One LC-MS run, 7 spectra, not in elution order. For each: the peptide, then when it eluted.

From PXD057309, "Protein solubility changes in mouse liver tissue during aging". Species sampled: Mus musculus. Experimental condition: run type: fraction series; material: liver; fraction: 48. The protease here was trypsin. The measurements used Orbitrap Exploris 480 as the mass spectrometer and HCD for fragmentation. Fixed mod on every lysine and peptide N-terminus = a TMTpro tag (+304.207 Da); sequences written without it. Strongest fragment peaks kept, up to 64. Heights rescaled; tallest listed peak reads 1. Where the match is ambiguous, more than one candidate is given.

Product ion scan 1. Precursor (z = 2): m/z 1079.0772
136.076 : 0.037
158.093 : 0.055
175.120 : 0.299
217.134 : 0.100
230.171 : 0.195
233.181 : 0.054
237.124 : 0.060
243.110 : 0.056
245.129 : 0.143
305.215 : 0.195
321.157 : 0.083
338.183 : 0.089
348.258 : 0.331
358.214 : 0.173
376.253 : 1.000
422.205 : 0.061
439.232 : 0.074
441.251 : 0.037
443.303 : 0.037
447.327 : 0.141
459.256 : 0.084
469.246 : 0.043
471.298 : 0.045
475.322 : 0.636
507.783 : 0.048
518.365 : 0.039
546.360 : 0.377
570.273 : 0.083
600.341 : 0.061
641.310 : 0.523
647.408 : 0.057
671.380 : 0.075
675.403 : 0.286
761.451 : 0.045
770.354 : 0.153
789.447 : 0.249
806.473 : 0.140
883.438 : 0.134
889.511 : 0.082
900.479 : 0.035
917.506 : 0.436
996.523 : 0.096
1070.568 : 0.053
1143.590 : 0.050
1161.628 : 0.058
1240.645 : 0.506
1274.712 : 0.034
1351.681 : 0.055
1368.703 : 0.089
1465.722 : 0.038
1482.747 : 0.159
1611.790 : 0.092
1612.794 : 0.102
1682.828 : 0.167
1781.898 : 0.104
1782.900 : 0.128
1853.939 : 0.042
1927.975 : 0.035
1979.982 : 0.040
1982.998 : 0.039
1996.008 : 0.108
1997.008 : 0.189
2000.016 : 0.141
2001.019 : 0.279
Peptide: AVAENQPFLIEAMTYR - confident
Ion assignments:
y(1) 175.12
y(2) 338.18
y(3) 439.23
y(4) 570.27
y(5) 641.31
y(6) 770.35
y(7) 883.44
y(8) 996.52
y(9) 1143.59
y(10) 1240.65
y(11) 1368.70
y(12) 1482.75
y(13) 1611.79
y(14) 1682.83
y(15) 1781.90
b(1) 376.25
b(2) 475.32
b(3) 546.36
b(4) 675.40
b(5) 789.45
b(6) 917.51
b(8) 1161.63
b(9) 1274.71
y(1)-NH3 158.09
y(2)-NH3 321.16
y(3)-NH3 422.21
y(11)-NH3 1351.68
y(12)-NH3 1465.72
b(6)-NH3 900.48
a(1) 348.26
a(2) 447.33
a(3) 518.37
a(4) 647.41
a(5) 761.45
a(6) 889.51
prec-NH3 2+ 1070.57
int PF-CO 217.13
int NQ 243.11
int PF 245.13
int PFL 358.21
int PFLI 471.30
int PFLIE 600.34
int PFLIEA 671.38
imm Y 136.08
cleaved tag 305.22
y(13) iso1 1612.79
y(15) iso1 1782.90
RT: 70.8 min

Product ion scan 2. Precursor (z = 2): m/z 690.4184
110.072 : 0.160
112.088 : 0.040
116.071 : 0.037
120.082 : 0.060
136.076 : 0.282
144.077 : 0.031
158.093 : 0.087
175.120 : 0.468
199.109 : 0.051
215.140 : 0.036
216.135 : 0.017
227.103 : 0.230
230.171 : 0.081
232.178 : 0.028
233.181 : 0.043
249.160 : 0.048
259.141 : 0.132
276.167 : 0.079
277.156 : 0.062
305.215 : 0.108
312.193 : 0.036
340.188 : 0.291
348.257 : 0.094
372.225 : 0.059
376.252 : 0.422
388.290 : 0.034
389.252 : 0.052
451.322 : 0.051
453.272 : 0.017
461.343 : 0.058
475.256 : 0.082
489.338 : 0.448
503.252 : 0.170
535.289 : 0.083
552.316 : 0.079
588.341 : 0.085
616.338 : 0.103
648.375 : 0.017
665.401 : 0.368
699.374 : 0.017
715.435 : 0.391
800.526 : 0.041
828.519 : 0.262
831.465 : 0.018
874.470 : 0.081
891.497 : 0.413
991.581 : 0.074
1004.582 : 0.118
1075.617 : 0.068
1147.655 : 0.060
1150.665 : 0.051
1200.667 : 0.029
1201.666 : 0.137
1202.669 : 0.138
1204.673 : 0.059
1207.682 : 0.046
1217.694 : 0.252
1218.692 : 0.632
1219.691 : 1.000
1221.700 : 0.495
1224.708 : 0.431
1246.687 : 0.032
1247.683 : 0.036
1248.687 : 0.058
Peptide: AIPEIYLTR - confident
Ion assignments:
y(1) 175.12
y(2) 276.17
y(3) 389.25
y(4) 552.32
y(5) 665.40
y(7) 891.50
y(8) 1004.58
b(1) 376.25
b(2) 489.34
b(4) 715.44
b(5) 828.52
b(6) 991.58
y(1)-NH3 158.09
y(2)-NH3 259.14
y(3)-NH3 372.23
y(4)-NH3 535.29
y(5)-NH3 648.38
y(7)-NH3 874.47
a(1) 348.26
a(2) 461.34
a(5) 800.53
int PE-CO 199.11
int LT 215.14
int PE 227.10
int IY-CO 249.16
int IY 277.16
int IPE 340.19
int IPEI 453.27
int PEIY 503.25
int PEIYL 616.34
imm R-NH3 112.09
imm Y 136.08
cleaved tag 305.22
RT: 51.2 min

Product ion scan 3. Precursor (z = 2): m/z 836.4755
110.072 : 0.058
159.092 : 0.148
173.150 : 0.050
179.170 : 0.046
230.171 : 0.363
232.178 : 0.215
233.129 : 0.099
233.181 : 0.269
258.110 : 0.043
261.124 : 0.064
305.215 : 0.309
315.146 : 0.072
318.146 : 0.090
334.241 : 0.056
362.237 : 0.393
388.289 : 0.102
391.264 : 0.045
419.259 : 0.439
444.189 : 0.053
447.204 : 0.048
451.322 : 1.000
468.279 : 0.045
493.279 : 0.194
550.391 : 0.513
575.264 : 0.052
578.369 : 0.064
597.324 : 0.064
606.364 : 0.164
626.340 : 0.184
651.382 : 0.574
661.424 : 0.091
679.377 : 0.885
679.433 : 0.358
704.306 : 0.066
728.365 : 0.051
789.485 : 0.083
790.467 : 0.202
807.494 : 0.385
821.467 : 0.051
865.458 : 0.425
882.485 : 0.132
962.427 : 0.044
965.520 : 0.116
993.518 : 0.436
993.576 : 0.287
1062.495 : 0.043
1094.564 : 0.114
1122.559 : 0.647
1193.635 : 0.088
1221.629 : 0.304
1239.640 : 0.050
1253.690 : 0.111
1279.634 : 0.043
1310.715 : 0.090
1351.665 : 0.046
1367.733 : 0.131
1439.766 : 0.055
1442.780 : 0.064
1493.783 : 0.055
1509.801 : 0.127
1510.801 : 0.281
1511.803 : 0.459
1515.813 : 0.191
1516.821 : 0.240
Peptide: GGPYWQEVK - confident
Ion assignments:
y(1) 451.32
y(2) 550.39
y(3) 679.43
y(4) 807.49
y(5) 993.58
y(7) 1253.69
y(8) 1310.72
b(1) 362.24
b(2) 419.26
b(4) 679.38
b(5) 865.46
b(6) 993.52
b(7) 1122.56
b(8) 1221.63
y(3)-H2O 661.42
y(4)-H2O 789.49
y(4)-NH3 790.47
a(1) 334.24
a(2) 391.26
a(4) 651.38
a(6) 965.52
a(7) 1094.56
a(8) 1193.64
int PY-CO 233.13
int QE 258.11
int PY 261.12
int WQ 315.15
int GPY 318.15
int WQE 444.19
int PYW 447.20
int PYWQ 575.26
int PYWQE 704.31
imm W 159.09
cleaved tag 305.22
RT: 34.8 min

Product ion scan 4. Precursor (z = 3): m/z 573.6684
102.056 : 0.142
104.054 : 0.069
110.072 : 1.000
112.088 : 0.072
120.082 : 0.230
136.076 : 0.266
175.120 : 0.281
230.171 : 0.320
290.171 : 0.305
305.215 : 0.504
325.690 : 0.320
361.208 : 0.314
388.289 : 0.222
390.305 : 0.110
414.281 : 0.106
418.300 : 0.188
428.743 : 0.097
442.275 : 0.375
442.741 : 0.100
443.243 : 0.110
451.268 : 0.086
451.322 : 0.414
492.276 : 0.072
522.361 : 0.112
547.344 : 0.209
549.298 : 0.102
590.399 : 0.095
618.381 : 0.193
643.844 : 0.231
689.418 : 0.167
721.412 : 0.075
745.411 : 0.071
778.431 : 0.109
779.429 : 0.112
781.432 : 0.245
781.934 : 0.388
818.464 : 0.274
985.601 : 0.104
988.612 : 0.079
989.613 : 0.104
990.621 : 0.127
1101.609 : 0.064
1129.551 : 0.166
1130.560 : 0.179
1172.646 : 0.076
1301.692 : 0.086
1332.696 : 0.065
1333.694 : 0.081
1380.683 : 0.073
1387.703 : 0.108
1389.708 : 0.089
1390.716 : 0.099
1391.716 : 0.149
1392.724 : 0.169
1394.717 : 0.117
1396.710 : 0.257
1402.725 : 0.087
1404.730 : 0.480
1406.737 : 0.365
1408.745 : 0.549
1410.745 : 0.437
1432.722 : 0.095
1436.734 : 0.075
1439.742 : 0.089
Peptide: LEAAEMYRK - confident
Ion assignments:
y(1) 451.32
y(4) 2+ 451.27
y(6) 1101.61
y(7) 1172.65
y(8) 1301.69
b(1) 418.30
b(2) 547.34
b(3) 618.38
b(4) 689.42
b(5) 818.46
y(2)-NH3 590.40
a(1) 390.31
imm E 102.06
imm M 104.05
imm R-NH3 112.09
imm Y 136.08
cleaved tag 305.22
RT: 28.0 min

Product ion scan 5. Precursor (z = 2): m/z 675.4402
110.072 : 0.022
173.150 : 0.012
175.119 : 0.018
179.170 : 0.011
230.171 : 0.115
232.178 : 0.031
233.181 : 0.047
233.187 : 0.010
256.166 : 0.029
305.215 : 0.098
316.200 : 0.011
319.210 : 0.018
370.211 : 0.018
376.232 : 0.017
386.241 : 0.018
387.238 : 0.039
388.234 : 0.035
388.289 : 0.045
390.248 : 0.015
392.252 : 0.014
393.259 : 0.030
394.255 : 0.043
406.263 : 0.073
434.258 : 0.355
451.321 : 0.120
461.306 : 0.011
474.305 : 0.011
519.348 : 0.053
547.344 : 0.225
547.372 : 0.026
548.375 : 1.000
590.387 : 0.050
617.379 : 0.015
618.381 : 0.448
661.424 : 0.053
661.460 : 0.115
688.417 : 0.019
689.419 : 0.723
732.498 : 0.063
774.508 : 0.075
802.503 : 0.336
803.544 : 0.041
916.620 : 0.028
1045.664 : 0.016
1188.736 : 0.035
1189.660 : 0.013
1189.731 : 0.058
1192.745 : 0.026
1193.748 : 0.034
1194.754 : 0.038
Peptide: ELAALPK - confident
Ion assignments:
y(1) 451.32
y(2) 548.38
y(3) 661.46
y(4) 732.50
y(6) 916.62
b(1) 434.26
b(2) 547.34
b(3) 618.38
b(4) 689.42
b(5) 802.50
a(1) 406.26
a(2) 519.35
a(3) 590.39
a(4) 661.42
a(5) 774.51
int LAA 256.17
cleaved tag 305.22
RT: 38.5 min

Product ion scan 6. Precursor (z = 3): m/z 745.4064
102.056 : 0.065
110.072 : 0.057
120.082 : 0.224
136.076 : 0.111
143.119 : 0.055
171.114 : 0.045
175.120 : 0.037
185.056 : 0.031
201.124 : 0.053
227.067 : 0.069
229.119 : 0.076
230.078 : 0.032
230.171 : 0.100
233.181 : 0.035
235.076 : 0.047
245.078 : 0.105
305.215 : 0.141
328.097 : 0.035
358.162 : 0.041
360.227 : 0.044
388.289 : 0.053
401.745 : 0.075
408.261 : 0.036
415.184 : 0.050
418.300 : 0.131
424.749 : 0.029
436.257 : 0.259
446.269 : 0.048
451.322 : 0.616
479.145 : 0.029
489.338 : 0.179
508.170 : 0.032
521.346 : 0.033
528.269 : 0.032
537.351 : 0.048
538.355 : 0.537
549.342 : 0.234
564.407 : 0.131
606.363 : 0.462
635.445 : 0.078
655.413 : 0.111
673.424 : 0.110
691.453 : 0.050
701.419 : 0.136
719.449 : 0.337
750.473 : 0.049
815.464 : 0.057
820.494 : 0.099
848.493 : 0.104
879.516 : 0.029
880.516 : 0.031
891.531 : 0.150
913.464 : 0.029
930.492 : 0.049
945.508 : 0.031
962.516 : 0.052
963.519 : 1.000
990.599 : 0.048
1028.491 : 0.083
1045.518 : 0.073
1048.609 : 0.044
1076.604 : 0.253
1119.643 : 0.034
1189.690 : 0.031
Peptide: MIGLEDLIDDNYSK - confident
Ion assignments:
y(1) 451.32
y(2) 538.36
y(3) 701.42
y(4) 815.46
y(5) 930.49
y(6) 1045.52
b(1) 436.26
b(2) 549.34
b(3) 606.36
b(4) 719.45
b(5) 848.49
b(6) 963.52
b(7) 1076.60
b(8) 1189.69
y(5)-NH3 913.46
y(6)-NH3 1028.49
b(6)-H2O 945.51
a(1) 408.26
a(2) 521.35
a(4) 691.45
a(7) 1048.61
int IG-CO 143.12
int IG 171.11
int DL-CO 201.12
int ED-H2O 227.07
int DL 229.12
int DN 230.08
int ED 245.08
int LED 358.16
int GLED 415.18
int DDNY 508.17
imm E 102.06
imm Y 136.08
cleaved tag 305.22
Probably mixed in: IAPSFAVESM[Oxidation]EDALK (3+, m/z 744.75): b(2) 489.34, y(2) 564.41, y(3) 635.45, b(4) 673.42, y(4) 750.47, b(5) 820.49, y(5) 879.52, b(6) 891.53, b(7) 990.60, b(8) 1119.64
RT: 82.0 min

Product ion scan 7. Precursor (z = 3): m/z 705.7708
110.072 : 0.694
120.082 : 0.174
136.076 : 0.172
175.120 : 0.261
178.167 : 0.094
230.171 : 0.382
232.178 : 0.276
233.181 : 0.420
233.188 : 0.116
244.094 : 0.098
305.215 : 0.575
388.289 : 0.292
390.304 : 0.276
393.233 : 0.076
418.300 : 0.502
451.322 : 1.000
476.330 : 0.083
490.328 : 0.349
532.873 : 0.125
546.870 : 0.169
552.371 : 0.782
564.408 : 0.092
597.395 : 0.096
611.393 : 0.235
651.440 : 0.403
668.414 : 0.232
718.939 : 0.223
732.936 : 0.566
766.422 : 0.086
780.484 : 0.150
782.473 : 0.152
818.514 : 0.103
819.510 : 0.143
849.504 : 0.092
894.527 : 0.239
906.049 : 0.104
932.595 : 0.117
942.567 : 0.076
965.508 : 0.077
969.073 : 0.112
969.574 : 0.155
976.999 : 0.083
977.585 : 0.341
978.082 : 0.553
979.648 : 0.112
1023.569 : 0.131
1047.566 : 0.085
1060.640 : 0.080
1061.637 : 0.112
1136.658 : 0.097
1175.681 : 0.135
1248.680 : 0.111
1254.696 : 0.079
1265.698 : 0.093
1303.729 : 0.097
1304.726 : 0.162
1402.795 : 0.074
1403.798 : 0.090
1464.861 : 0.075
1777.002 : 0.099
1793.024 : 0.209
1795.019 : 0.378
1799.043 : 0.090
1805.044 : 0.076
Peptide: IKELENEVTK - confident
Ion assignments:
y(1) 451.32
y(2) 552.37
y(3) 651.44
y(4) 780.48
y(5) 894.53
y(6) 1023.57
y(7) 1136.66
y(8) 1265.70
y(9) 2+ 849.50
b(1) 418.30
b(3) 979.65
b(3) 2+ 490.33
b(4) 2+ 546.87
b(5) 2+ 611.39
b(6) 2+ 668.41
b(7) 1464.86
b(7) 2+ 732.94
b(8) 2+ 782.47
y(8)-NH3 1248.68
a(1) 390.30
int EN 244.09
cleaved tag 305.22
RT: 46.2 min